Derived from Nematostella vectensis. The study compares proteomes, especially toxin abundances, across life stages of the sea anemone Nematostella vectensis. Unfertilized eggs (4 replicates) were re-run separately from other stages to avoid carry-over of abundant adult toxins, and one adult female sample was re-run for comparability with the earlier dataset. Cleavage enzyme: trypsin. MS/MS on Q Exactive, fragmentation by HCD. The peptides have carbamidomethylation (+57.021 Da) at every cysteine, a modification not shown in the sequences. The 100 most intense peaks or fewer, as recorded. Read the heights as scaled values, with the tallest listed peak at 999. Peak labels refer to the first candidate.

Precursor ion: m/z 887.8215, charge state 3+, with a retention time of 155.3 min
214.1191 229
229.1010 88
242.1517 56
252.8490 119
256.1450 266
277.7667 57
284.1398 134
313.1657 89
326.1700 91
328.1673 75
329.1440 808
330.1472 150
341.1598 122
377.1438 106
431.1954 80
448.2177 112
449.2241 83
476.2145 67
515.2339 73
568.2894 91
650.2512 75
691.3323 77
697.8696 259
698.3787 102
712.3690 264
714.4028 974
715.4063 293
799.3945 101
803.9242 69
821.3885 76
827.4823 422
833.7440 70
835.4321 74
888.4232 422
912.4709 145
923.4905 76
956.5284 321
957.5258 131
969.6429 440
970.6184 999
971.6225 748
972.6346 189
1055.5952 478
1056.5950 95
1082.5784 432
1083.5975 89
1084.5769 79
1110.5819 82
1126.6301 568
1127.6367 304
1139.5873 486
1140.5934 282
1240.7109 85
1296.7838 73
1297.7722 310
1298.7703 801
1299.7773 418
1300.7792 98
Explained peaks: y(6) (714.4028) | y(7) (827.4823) | y(8) (956.5284) | y(9) (1055.5952) | y(10) (1126.6301) | b(8) (799.3945) | b(9) (912.4709) | b(11) (1082.5784) | b(12) (1139.5873) | b(16)++ (803.9242) | internal-IPD (326.1700) | internal-GPW (341.1598) | y(6) M+1 (715.4063) | y(8) M+1 (957.5258) | y(9) M+1 (1056.5950) | y(10) M+1 (1127.6367) | b(12) M+1 (1140.5934)
Putative peptide: FGIAHAMALGLGPWLAVEIPDLIEK, probable
Chemical formula: C126H197N29O32S; Mass error: +1.0 ppm; Share of listed intensity explained: 38%; Backbone bonds with an ion: 9 of 24; Protein: Ubiquitin-fold modifier-conjugating enzyme 1 (v1g214407, A7SM54); Observed mass: 2660.443 Da